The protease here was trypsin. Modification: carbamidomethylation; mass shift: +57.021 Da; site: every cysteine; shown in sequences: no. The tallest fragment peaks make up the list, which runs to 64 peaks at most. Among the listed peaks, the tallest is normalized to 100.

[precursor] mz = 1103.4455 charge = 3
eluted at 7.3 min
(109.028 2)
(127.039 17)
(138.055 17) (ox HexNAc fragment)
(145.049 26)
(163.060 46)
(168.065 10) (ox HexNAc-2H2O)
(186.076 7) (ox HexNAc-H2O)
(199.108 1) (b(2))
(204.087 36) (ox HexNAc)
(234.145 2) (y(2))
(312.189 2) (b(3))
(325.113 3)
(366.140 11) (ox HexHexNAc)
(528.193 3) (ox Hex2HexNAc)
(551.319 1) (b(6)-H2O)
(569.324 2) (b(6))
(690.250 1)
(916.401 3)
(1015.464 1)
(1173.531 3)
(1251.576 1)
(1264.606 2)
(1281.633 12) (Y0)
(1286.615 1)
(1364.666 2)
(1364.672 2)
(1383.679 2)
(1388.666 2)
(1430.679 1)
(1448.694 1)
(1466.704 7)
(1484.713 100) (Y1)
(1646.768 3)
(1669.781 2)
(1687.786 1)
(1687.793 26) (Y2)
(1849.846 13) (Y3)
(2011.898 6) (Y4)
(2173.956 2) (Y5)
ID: TPIGTVSYN[Glycan:HexNAc2Hex10]DSK (90%)
Modifications: an N-glycan of composition HexNAc2Hex10 on N9
Molecular formula: C131H214N16O81
Error: +0.9 ppm
Bonds covered: 4 of 11
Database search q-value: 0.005
Precursor neutral mass: 3307.315 Da
Order taken from the database: T1-P2, G4-V6, S7-D10, S11-K12